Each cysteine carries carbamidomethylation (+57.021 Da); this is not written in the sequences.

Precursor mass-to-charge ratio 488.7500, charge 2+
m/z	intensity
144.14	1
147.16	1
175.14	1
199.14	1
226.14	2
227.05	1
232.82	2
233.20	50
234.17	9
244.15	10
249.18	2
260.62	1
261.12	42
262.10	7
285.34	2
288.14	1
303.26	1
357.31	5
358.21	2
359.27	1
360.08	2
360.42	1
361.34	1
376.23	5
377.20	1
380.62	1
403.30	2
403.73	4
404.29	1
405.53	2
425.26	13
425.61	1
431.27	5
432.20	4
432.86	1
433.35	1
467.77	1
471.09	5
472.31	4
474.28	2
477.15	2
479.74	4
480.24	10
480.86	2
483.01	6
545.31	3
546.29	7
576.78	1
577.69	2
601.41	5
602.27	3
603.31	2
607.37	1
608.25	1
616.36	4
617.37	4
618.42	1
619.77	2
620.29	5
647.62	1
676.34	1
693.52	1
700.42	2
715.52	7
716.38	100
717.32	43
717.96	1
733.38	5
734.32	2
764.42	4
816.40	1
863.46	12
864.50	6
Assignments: 244.15 y2 +PK; 357.31 y3 +L; 601.41 y5 +ED; 716.38 y6 +D; 863.46 y7 +F; 261.12 b2 +LF; 376.23 b3 +D; 620.29 b5 +ED; 733.38 b6 +L; 226.14 y2-H2O; 233.20 a2; 479.74 prec-H2O++; 377.20 b3 isotope; 717.32 y6 isotope; 734.32 b6 isotope; 864.50 y7 isotope
Top candidate: LFDEDLPK, probability 99%
Formula: C45H69N9O15
Calculated mass: 975.4913 Da
Precursor mass error: -6.0 ppm
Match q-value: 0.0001
Protein: DUF6815 domain-containing protein (AB1Y20_004467, A0AB34IWH6)
Taxon: Prymnesium parvum

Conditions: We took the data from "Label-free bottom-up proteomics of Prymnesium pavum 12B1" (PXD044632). Source species: Prymnesium parvum. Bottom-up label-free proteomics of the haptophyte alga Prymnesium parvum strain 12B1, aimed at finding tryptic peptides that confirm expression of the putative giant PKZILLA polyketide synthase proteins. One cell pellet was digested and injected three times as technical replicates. Sample details: strain: 12B1; material: lyophilized cell pellet; extract: tryptic peptides (urea/SDS lysate). Protease used: trypsin. Instrument and fragmentation method: Orbitrap Fusion, CID. The fragment scans are low resolution (about ±0.5 m/z).